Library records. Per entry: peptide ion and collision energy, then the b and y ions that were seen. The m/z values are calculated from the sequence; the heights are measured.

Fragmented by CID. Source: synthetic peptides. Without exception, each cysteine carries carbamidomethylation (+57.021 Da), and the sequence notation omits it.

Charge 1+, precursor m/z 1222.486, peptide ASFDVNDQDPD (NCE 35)
421.172 | 0.01 [b4]
474.183 | 0.02 [y4]
520.240 | 0.05 [b5]
589.210 | 0.01 [y5]
634.283 | 0.04 [b6]
703.253 | 0.06 [y6]
749.310 | 0.10 [b7]
802.321 | 0.02 [y7]
877.369 | 0.11 [b8]
917.348 | 0.02 [y8]
992.396 | 1.00 [b9]
1064.417 | 0.03 [y9]

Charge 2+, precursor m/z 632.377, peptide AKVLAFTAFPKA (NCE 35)
200.139 | 0.14 [b2]
218.150 | 0.07 [y2]
299.208 | 0.14 [b3]
315.203 | 0.44 [y3]
391.216 | 0.02 [y7^2]
412.292 | 0.25 [b4]
462.271 | 0.38 [y4]
475.279 | 0.01 [b9^2]
483.329 | 0.34 [b5]
523.805 | 0.07 [b10^2]
532.811 | 0.04 [y10^2]
533.308 | 0.20 [y5]
587.853 | 0.17 [b11^2]
596.858 | 0.31 [y11^2]
731.445 | 0.14 [b7]
781.424 | 0.68 [y7]
802.482 | 0.40 [b8]
852.461 | 0.75 [y8]
949.551 | 0.83 [b9]
965.545 | 0.90 [y9]
1046.603 | 0.11 [b10]
1064.614 | 1.00 [y10]

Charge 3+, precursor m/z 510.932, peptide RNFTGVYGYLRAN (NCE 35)
204.098 | 0.06 [y2]
318.677 | 0.15 [y5^2]
338.182 | 0.15 [b6^2]
347.188 | 0.23 [y6^2]
360.199 | 0.34 [y3]
418.220 | 0.02 [b3]
419.714 | 0.37 [b7^2]
428.719 | 1.00 [y7^2]
448.225 | 0.43 [b8^2]
473.283 | 0.65 [y4]
478.253 | 0.05 [y8^2]
519.267 | 0.01 [b4]
529.756 | 0.31 [b9^2]
557.288 | 0.02 [y10^2]
576.289 | 0.14 [b5]
586.298 | 0.49 [b10^2]
636.346 | 0.39 [y5]
664.349 | 0.64 [b11^2]
675.357 | 0.74 [b6]
687.844 | 0.01 [y12^2]
693.368 | 0.65 [y6]
699.867 | 0.45 [b12^2]
838.421 | 0.15 [b7]
856.431 | 0.16 [y7]
895.442 | 0.14 [b8]
1058.505 | 0.02 [b9]

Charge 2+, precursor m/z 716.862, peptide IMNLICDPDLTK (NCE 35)
245.132 | 0.04 [b2]
248.160 | 0.03 [y2]
359.175 | 0.17 [b3]
361.245 | 0.02 [y3]
472.259 | 0.24 [b4]
481.237 | 0.01 [y8^2]
573.324 | 0.23 [y5]
585.343 | 0.26 [b5]
594.800 | 0.15 [y10^2]
660.320 | 0.07 [y11^2]
688.351 | 0.20 [y6]
745.374 | 0.05 [b6]
848.382 | 1.00 [y7]
860.400 | 0.12 [b7]
961.466 | 0.58 [y8]
1072.480 | 0.02 [b9]
1074.550 | 0.11 [y9]
1185.564 | 0.05 [b10]
1188.593 | 0.22 [y10]
1286.612 | 0.03 [b11]

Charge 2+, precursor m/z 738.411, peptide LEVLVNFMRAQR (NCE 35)
243.134 | 0.18 [b2]
303.178 | 0.02 [y2]
342.202 | 0.20 [b3]
374.215 | 0.10 [y3]
404.716 | 0.01 [y6^2]
455.286 | 0.08 [b4]
461.737 | 0.02 [y7^2]
511.272 | 0.04 [y8^2]
530.316 | 0.02 [y4]
551.807 | 0.01 [b9^2]
554.355 | 0.02 [b5]
567.814 | 0.04 [y9^2]
617.348 | 1.00 [y10^2]
651.355 | 0.04 [b11^2]
661.356 | 0.03 [y5]
668.398 | 0.02 [b6]
681.869 | 0.04 [y11^2]
808.425 | 0.04 [y6]
815.466 | 0.03 [b7]
922.468 | 0.07 [y7]
946.507 | 0.03 [b8]
1021.536 | 0.04 [y8]
1102.608 | 0.08 [b9]
1134.620 | 0.02 [y9]
1173.645 | 0.06 [b10]
1301.703 | 0.23 [b11]

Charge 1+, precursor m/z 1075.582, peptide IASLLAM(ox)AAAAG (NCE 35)
716.401 | 0.02 [b7]
787.438 | 0.06 [b8]
858.475 | 0.20 [b9]
929.512 | 0.46 [b10]
1000.550 | 1.00 [b11]

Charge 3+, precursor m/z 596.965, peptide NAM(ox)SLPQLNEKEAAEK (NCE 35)
186.087 | 0.04 [b2]
333.123 | 0.06 [b3]
402.709 | 0.03 [y7^2]
420.155 | 0.02 [b4]
459.730 | 0.02 [y8^2]
516.272 | 0.07 [y9^2]
533.239 | 0.06 [b5]
547.272 | 0.01 [y5]
580.301 | 0.05 [y10^2]
628.828 | 0.84 [y11^2]
630.292 | 0.18 [b6]
685.370 | 0.18 [y12^2]
686.332 | 0.04 [b12^2]
728.886 | 0.88 [y13^2]
802.403 | 1.00 [y14^2]
804.410 | 0.03 [y7]
821.891 | 0.01 [b15^2]
837.922 | 0.02 [y15^2]

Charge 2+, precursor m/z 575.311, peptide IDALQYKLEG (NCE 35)
205.082 | 0.03 [y2]
229.118 | 0.17 [b2]
300.155 | 0.28 [b3]
318.166 | 0.06 [y3]
369.195 | 0.02 [y6^2]
413.239 | 0.14 [b4]
416.732 | 0.02 [b7^2]
425.737 | 0.03 [y7^2]
446.261 | 0.21 [y4]
461.256 | 0.10 [y8^2]
473.274 | 0.07 [b8^2]
518.769 | 0.05 [y9^2]
537.795 | 1.00 [b9^2]
541.298 | 0.28 [b5]
609.324 | 0.44 [y5]
704.361 | 0.20 [b6]
737.383 | 0.49 [y6]
832.456 | 0.14 [b7]
850.467 | 0.16 [y7]
921.504 | 0.22 [y8]
945.540 | 0.35 [b8]
1036.531 | 0.07 [y9]

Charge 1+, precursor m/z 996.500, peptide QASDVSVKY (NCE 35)
287.135 | 0.01 [b3]
310.176 | 0.20 [y2]
402.162 | 0.12 [b4]
409.245 | 0.13 [y3]
496.277 | 0.51 [y4]
501.230 | 0.20 [b5]
588.262 | 0.21 [b6]
595.345 | 1.00 [y5]
687.331 | 0.56 [b7]
710.372 | 0.11 [y6]
797.404 | 1.00 [y7]
815.426 | 0.41 [b8]
868.441 | 0.06 [y8]